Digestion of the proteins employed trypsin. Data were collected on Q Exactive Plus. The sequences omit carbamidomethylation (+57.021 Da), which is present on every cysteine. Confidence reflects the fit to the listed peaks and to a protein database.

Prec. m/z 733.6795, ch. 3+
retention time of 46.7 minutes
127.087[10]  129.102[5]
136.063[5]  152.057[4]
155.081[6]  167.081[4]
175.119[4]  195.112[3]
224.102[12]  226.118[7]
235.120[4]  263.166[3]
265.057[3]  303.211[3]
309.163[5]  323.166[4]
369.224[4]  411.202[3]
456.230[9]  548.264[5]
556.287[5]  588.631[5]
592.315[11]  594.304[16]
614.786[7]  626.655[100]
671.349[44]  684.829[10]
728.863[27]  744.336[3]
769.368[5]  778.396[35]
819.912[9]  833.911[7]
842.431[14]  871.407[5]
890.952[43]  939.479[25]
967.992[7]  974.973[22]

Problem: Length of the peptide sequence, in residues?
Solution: The peptide is 20 residues long.

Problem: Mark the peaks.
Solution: y1 at 175.119, y3 at 369.224, y4++ at 263.166, y10++ at 592.315, y12++ at 671.349, y13++ at 728.863, y14++ at 778.396, y15++ at 842.431, y16++ at 890.952, y17++ at 939.479, y17+++ at 626.655, y18++ at 967.992, b2 at 265.057, y15-NH3++ at 833.911, b2-H3PO4 at 167.081, b3-H3PO4 at 224.102, internal PG-CO at 127.087, internal PG at 155.081, internal PP at 195.112, internal PQ at 226.118

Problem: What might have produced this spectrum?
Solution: S(ph)PGPPQVDGTPTMSLERPPR, 0.99